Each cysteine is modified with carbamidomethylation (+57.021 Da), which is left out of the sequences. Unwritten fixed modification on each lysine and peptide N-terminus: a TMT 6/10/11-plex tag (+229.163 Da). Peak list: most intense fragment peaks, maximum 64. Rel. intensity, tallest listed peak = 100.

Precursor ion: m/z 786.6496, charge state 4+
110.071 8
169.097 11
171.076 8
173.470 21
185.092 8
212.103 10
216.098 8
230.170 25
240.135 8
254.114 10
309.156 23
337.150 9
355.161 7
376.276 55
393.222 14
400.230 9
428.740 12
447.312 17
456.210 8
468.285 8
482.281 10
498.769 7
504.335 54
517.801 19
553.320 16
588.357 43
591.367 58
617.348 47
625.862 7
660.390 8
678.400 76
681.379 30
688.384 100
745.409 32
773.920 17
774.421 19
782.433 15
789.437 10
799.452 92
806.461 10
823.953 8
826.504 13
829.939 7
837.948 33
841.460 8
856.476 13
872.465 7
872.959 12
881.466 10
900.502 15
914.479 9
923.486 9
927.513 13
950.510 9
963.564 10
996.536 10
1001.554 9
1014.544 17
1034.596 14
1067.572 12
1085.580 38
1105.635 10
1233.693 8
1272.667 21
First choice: ILQQNHAAQQQGQSTSEN(deam)GSQSSGAK (80%); alternatively ILQQNHAAQQQGQSTSENGSQSSGAK via the M+1 peak (15%)
From protein: Uncharacterized protein (CTHT_0051490, G0SDE4)
Location: 93-118
Organism: Chaetomium thermophilum
Fragment matches for the leading candidate:
- y5, 678.400
- y4, 591.367
- y1, 376.276
- y3, 504.335
- b9²⁺, 617.348
- b13²⁺, 837.948
- b11²⁺, 745.409
- b10²⁺, 681.379
- tag ion, 230.170
- b7²⁺, 517.801
- b12²⁺ iso1, 774.421
- b12²⁺, 773.920
- y2, 447.312
- b8²⁺, 553.320
- b7, 1034.596
- b5, 826.504
- b14-NH3²⁺, 872.959
- y6, 806.461
- b6, 963.564
- b14²⁺, 881.466
- y6-NH3, 789.437
- b8, 1105.635
- b6²⁺, 482.281
- y8, 950.510
- b9, 1233.693
- y5-H2O, 660.390
- immonium H, 110.071
- int QS, 216.098
- b14-H2O²⁺, 872.465

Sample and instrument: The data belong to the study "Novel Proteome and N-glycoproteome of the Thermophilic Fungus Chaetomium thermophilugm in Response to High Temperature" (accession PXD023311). The biological source of the sample is Thermochaetoides thermophila. Sample conditions: strain: CGMCC 3.17990; material: mycelium; medium: CCM medium; time: 3 days growth; temperature: 30, 50 and 55 °C mixed in one TMT set; fraction: 1. Protease: trypsin. Fragmentation: HCD; instrument: Q Exactive Plus.